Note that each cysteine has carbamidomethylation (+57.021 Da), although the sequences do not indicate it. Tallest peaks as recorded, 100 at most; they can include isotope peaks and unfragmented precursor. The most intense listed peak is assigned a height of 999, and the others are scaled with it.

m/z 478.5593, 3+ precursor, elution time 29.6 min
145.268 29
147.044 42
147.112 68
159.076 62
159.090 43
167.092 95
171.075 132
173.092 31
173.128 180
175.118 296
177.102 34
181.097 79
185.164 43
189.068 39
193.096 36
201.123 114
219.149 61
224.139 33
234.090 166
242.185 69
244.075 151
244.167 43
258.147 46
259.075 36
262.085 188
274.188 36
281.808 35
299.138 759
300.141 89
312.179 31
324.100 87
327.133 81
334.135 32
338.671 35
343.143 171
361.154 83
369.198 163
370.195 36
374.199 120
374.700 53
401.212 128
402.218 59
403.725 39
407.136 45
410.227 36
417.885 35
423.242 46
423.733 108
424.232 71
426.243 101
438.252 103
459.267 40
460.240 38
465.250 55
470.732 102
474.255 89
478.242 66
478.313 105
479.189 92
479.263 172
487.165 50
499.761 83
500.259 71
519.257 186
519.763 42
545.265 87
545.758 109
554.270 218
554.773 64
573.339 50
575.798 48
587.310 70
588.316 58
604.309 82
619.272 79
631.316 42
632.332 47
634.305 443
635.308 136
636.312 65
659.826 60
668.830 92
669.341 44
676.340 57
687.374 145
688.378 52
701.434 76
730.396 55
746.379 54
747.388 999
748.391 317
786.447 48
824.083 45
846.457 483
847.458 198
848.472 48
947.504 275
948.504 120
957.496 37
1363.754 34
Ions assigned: 175.118 y1, 312.179 y2, 369.198 y3, 634.305 y6, 747.388 y7, 374.199 y7++, 846.457 y8, 423.733 y8++, 947.504 y9, 474.255 y9++, 554.270 y10++, 327.133 b2, 487.165 b3, 465.250 y9-H2O++, 545.265 y10-H2O++, 545.758 y10-NH3++, 299.138 a2, 173.128 int TV-CO, 201.123 int TV, 234.090 int CT-CO, 244.075 int CT-H2O, 262.085 int CT, 324.100 int YC, 343.143 int CTV-H2O, 361.154 int CTV, 300.141 a2 isotope, 374.700 y7++ isotope, 424.232 y8++ isotope, 554.773 y10++ isotope, 635.308 y6 isotope, 636.312 y6 2nd isotope, 748.391 y7 isotope, 847.458 y8 isotope, 948.504 y9 isotope
Suggested sequence: YYCTVID(-h2o)APGHR
Posterior probability: 85%
Close rivals: anything else (confidence 15%)
Modified residues: dehydration on D7
Molecular formula: C64H92N18O18S
Calculated mass: 1432.6558 Da
Matched intensity: 62%
Backbone bonds with an ion: 8 of 11
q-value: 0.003
Residues the ladder does not order: D7-P9

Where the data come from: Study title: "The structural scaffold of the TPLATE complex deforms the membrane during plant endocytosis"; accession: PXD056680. The sample originates from Arabidopsis thaliana. The study determines the structure and flexibility of the plant TPLATE endocytic complex by integrative structural approaches including crosslinking mass spectrometry. Proteins were subjected to digestion with trypsin.